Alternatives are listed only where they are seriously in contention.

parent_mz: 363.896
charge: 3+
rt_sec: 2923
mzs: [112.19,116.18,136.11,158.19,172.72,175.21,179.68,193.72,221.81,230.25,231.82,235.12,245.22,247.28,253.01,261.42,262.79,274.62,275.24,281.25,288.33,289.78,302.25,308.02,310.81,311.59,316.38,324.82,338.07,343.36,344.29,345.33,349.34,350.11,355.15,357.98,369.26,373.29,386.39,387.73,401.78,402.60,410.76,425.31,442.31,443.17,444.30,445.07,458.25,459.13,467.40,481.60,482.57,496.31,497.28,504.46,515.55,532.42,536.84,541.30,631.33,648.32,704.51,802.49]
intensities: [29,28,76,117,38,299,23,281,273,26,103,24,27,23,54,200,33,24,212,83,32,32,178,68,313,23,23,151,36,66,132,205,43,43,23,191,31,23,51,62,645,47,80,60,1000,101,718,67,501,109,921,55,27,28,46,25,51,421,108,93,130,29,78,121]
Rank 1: [TMT6plex]-RYVPGLR (0.75) or [TMT6plex]-RYVPGIR (0.25)
These differ only by I and L, which have the same mass.
Measured neutral mass: 1088.666 Da
Fragment annotation (best match): 175.21 y1; 288.33 y2; 345.33 y3; 442.31 y4; 221.81 y4^2; 541.30 y5; 704.51 y6; 386.39 b1; 193.72 b1^2; 275.24 b2^2; 648.32 b3; 324.82 b3^2; 373.29 b4^2; 802.49 b5; 401.78 b5^2; 458.25 b6^2; 158.19 y1-NH3; 532.42 b2-NH3; 631.33 b3-NH3; 357.98 precursor-H2O^3; 136.11 imm(Y); 443.17 y4+i

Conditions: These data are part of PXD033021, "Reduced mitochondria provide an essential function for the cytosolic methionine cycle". The sample derives from Paratrimastix pyriformis. Conditions of this sample: material: cells; tmt channels: differential centrifugation subcellular fractions (LOPIT). The protease used was trypsin. The peptide ions were fragmented by CID; the mass spectrometer was Orbitrap Fusion. Low-resolution MS/MS; allow 0.5 m/z on fragment masses.